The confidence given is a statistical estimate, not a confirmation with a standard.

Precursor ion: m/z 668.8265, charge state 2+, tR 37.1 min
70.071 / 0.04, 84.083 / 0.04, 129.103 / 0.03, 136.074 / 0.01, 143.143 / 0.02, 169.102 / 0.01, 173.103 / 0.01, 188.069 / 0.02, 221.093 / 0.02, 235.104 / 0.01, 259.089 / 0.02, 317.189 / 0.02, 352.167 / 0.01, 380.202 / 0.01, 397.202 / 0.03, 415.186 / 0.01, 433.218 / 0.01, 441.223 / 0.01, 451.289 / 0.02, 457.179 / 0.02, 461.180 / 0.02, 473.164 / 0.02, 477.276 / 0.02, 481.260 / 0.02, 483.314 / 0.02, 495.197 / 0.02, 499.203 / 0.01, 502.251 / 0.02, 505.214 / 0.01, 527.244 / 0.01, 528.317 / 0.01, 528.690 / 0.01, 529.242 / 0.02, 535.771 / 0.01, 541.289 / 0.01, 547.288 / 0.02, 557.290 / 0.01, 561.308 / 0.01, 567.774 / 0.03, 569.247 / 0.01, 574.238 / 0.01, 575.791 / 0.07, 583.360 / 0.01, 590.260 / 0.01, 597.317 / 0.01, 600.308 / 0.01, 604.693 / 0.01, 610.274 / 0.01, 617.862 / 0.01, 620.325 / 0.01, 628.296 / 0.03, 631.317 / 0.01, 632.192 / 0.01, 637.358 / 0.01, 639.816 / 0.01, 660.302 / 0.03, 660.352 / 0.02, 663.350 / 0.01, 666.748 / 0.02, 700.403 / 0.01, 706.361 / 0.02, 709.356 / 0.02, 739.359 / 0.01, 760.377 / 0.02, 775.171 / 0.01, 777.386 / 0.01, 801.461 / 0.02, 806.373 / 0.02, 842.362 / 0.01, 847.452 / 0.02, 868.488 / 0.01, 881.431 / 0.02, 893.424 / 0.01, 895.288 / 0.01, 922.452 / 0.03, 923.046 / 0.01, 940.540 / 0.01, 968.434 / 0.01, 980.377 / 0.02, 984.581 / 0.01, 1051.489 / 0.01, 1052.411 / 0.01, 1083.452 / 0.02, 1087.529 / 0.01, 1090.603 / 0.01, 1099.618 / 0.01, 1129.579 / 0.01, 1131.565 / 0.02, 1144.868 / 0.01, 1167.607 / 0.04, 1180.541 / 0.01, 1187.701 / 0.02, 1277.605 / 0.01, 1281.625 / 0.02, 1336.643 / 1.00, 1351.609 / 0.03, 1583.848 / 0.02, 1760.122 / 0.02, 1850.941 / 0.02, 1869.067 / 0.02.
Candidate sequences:
1. REENVRNSFW 90%
Modified residues: none | Molecular formula: C58H85N19O18 | Monoisotopic mass: 1335.6320 Da | Precursor mass error: +4.8 ppm | Share of listed intensity explained: 45% | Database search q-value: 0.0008 | Source protein: Muskelin (MKLN1, Q9UL63) | Location: 540-549 | Precursor neutral mass: 1335.638 Da | Order not shown by the fragments: R6-S8, F9-W10
Annotation: 352.167 y(2), 415.186 b(3), 441.223 b(7)-NH3++, 529.242 b(4), 600.308 a(5), 628.296 b(5), 660.302 precursor-NH3++, 881.431 b(7)-NH3, 922.452 y(7), 1051.489 y(8), 1180.541 y(9), 1336.643 precursor

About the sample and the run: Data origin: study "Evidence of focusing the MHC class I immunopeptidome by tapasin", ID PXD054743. The sample analysed here came from Homo sapiens. Sample details: strain: LCL 721.220; material: B-lymphoblast cell line; genotype: HLA-B*44:02 with tapasin; extract: MHC class I immunoaffinity purified peptides, acid eluted; fraction: 8. Digestion enzyme: none used. The measurements were made on TripleTOF 5600.